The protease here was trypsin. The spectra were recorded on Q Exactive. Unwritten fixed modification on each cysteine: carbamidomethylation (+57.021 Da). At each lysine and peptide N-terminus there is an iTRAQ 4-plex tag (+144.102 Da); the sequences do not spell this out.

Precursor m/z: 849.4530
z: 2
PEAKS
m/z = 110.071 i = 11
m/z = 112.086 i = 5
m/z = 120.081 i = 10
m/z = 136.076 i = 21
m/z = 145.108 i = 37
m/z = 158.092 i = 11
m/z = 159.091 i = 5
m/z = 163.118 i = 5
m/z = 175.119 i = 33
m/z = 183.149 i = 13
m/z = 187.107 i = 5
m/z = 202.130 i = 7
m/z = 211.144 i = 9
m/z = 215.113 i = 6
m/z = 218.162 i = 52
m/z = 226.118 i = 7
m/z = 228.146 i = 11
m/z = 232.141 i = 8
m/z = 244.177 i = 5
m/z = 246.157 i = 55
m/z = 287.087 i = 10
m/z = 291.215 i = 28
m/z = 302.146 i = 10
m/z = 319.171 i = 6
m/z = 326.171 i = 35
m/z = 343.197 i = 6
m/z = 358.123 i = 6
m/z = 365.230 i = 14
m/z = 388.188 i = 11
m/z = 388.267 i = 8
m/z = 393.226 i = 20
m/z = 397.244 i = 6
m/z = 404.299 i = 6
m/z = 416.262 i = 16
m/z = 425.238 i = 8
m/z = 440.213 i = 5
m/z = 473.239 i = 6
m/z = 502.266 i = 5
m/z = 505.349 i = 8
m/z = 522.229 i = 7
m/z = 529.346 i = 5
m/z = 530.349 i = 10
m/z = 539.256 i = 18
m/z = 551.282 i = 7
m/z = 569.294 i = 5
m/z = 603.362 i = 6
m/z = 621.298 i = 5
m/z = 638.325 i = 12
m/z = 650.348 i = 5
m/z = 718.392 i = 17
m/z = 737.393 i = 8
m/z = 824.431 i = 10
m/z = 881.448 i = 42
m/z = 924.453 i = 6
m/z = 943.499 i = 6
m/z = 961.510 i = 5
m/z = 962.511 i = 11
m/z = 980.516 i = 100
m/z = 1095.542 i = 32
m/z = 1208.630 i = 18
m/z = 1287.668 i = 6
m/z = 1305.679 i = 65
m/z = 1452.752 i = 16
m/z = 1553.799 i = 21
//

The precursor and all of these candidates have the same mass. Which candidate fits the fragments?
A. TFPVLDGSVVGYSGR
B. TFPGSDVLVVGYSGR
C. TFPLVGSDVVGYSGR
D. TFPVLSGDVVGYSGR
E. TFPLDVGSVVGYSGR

Option E, TFPLDVGSVVGYSGR. The b and y ions that match come to 14 for A, 12 for B, 14 for C, 12 for D and 18 for E.

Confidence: very high, 99%
Peak annotations: y1 +R (175.119) | y2 +G (232.141) | y3 +S (319.171) | y5 +GY (539.256) | y6 +V (638.325) | y7 +V (737.393) | y8 +S (824.431) | y9 +G (881.448) | y10 +V (980.516) | y11 +D (1095.542) | y12 +L (1208.630) | y13 +P (1305.679) | y14 +F (1452.752) | b1 +T (246.157) | b2 +F (393.226) | b4 +PL (603.362) | b5 +D (718.392) | b8 +VGS (961.510) | y1-NH3 (158.092) | y2-NH3 (215.113) | y3-NH3 (302.146) | y5-NH3 (522.229) | y6-NH3 (621.298) | y10-H2O (962.511) | y13-H2O (1287.668) | b8-H2O (943.499) | a1 (218.162) | a2 (365.230) | internal-PL-CO (183.149) | internal-SV (187.107) | internal-PL (211.144) | internal-PLD (326.171) | internal-VGSV (343.197) | internal-PLDV (425.238) | internal-FPLD (473.239) | internal-PLDVGS (569.294) | R-NH3 immonium (112.086) | F immonium (120.081) | Y immonium (136.076) | whole tag (145.108)